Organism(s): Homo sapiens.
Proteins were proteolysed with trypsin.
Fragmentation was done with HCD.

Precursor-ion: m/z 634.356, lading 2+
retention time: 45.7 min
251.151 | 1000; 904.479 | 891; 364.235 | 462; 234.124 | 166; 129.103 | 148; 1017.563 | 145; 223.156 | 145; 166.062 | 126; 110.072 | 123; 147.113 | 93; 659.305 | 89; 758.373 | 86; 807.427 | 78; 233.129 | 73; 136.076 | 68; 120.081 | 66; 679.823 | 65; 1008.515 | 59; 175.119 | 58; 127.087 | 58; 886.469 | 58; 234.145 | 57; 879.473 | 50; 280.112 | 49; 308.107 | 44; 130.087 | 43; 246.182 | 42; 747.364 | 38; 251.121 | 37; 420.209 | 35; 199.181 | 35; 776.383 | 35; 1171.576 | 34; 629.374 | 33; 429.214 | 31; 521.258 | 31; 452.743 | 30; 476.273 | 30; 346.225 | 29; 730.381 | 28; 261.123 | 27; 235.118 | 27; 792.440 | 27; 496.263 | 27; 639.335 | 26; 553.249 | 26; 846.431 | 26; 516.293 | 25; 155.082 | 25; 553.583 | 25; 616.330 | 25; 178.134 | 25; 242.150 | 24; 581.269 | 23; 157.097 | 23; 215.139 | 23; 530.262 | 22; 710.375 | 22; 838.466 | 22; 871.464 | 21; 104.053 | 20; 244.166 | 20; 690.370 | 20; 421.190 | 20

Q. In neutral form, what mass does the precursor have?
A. Subtract 1.00728 from the m/z and multiply the result by 2: 1266.697 Da.

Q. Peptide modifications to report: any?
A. No, none.

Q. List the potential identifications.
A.
  LHIPPAYTEVK, very high

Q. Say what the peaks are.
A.
251.15 b2
904.48 y8
364.24 b3
129.10 y1-H2O
1017.56 y9
223.16 a2
110.07 imm(H)
147.11 y1
659.31 int PPAYTE
807.43 y7
136.08 imm(Y)
886.47 y8-H2O
130.09 y1-NH3
246.18 y2
629.37 b6
429.21 int PPAY
452.74 y8++
476.27 y4
346.23 b3-H2O
792.44 b7
639.34 y5
530.26 int PPAYT
710.38 y6